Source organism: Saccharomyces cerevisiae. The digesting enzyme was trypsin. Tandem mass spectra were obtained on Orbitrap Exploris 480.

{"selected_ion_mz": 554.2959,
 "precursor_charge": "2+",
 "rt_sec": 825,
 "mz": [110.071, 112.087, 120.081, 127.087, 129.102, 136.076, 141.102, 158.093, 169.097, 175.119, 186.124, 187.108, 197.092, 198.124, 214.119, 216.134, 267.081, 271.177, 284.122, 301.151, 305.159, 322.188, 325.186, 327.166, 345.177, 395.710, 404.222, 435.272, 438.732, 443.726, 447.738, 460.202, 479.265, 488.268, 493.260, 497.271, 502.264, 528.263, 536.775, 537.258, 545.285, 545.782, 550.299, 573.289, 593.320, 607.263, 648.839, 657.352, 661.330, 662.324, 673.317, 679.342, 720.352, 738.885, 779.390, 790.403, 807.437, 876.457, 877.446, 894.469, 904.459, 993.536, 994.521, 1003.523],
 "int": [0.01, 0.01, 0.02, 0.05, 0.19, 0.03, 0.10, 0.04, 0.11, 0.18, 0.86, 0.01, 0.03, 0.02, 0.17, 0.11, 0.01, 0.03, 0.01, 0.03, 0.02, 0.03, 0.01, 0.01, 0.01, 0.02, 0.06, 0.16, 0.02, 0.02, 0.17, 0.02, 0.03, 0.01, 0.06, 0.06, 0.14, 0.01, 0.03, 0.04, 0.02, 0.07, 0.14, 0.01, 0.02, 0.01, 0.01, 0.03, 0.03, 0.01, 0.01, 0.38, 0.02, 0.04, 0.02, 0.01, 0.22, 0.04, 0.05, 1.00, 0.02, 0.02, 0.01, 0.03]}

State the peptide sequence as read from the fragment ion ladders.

Charge 2+ and m/z 554.2959 put the neutral mass of the precursor at 1106.577 Da.

y ladder, starting at 19.018 for water plus a proton, read from the C-terminus:
y1 175.119: +156.101 = R
y2 322.188: +147.069 = F
y3 435.272: +113.084 = L/I
y4 550.299: +115.027 = D
y5 679.342: +129.043 = E
y6 807.437: +128.095 = K
y7 894.469: +87.032 = S
y8 993.536: +99.067 = V
Spacing between the final y ion and MH+: 114.05 = N

b series read N-terminus first; origin at a proton (1.007):
b2 214.119: +213.112 = a gap, perhaps G + R, or N + V
b3 301.151: +87.032 = S
b? 673.317: +372.166 = perhaps W + W
Gap from the last b ion to MH+ - H2O: 416.26 = a gap, not read here

The matched sequence, NVSKEDLFR, has a theoretical mass of 1106.572 Da. Note that the steps do not separate L from I.

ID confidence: 99%
Interpreted peaks: 175.119 (y1) | 322.188 (y2) | 435.272 (y3) | 550.299 (y4) | 679.342 (y5) | 807.437 (y6) | 404.222 (y6++) | 894.469 (y7) | 447.738 (y7++) | 993.536 (y8) | 497.271 (y8++) | 214.119 (b2) | 301.151 (b3) | 673.317 (b6) | 158.093 (y1-NH3) | 305.159 (y2-NH3) | 661.330 (y5-H2O) | 790.403 (y6-NH3) | 395.710 (y6-NH3++) | 876.457 (y7-H2O) | 877.446 (y7-NH3) | 438.732 (y7-H2O++) | 488.268 (y8-H2O++) | 197.092 (b2-NH3) | 284.122 (b3-NH3) | 186.124 (a2) | 545.285 (prec-H2O++) | 545.782 (prec-NH3++) | 169.097 (int VS-H2O) | 187.108 (int VS) | 198.124 (int SK-H2O) | 216.134 (int SK) | 327.166 (int SKE-H2O) | 345.177 (int SKE) | 460.202 (int SKED) | 112.087 (imm(R-NH3)) | 120.081 (imm(F))